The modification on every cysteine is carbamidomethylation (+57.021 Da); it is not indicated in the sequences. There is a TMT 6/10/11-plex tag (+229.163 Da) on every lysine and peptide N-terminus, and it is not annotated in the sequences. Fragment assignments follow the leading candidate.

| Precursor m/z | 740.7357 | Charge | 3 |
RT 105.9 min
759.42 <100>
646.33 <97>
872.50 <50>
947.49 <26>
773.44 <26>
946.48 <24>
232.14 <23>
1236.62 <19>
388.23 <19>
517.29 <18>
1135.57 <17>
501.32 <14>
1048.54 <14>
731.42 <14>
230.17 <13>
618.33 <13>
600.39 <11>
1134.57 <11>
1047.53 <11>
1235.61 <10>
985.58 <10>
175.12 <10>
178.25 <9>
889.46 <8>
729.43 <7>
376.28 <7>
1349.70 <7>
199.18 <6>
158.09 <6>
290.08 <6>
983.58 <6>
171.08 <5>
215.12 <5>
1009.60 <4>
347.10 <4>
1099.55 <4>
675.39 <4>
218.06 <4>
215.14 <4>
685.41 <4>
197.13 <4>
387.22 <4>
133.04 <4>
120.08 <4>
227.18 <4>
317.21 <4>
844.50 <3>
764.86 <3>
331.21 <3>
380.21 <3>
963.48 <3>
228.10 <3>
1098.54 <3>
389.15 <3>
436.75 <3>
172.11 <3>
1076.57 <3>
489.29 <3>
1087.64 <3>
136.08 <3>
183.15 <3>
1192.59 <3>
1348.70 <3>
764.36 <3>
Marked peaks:
175.12 → y1 +R
232.14 → y2 +G
331.21 → y3 +V
388.23 → y4 +G
501.32 → y5 +L
600.39 → y6 +V
729.43 → y7 +E
889.46 → y8 +C
946.48 → y9 +G
1047.53 → y10 +T
1134.57 → y11 +S
1235.61 → y12 +T
1348.70 → y13 +L
317.21 → b1 +S
517.29 → b3 +AE
646.33 → b4 +E
759.42 → b5 +I
872.50 → b6 +I
985.58 → b7 +L
158.09 → y1-NH3
215.12 → y2-NH3
489.29 → a3
618.33 → a4
731.42 → a5
844.50 → a6
197.13 → internal LT-H2O
199.18 → internal II-CO
215.14 → internal LT
218.06 → internal GC
227.18 → internal II
290.08 → internal CE
347.10 → internal GCE
389.15 → internal CEV
133.04 → C(cam) immonium
230.17 → intact tag
947.49 → y9 M+1
1048.54 → y10 M+1
Rank 1: SAEEIILTSTGCEVLGVGR (0.99)
Molecular formula: C91[13C]4H163N24[15N]O33S
Theoretical neutral mass: 2219.1670 Da
Error: +8.2 ppm
Explained intensity: 78%
Bond coverage: 17 of 18
From protein: D-amino-acid transaminase (Dhaf_4429, B8FVN2)
Position in protein: 242-260
Protein's organism: Desulfitobacterium hafniense
Observed mass: 2219.185 Da
Order not shown by the fragments: A2-E3

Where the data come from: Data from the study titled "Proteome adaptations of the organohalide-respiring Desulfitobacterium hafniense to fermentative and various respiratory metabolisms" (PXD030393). The material is from Desulfitobacterium hafniense DCB-2. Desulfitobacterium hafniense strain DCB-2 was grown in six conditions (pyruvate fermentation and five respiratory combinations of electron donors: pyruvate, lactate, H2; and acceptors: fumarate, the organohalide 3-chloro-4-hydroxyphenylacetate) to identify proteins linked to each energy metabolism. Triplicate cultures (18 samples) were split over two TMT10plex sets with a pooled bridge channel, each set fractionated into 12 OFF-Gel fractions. The sample: strain: DCB-2; material: cells; extract: OFF-Gel peptide fraction; fraction: 01. Peptides were produced with trypsin as the protease. Tandem mass spectra were obtained on Orbitrap Fusion Lumos by means of HCD fragmentation.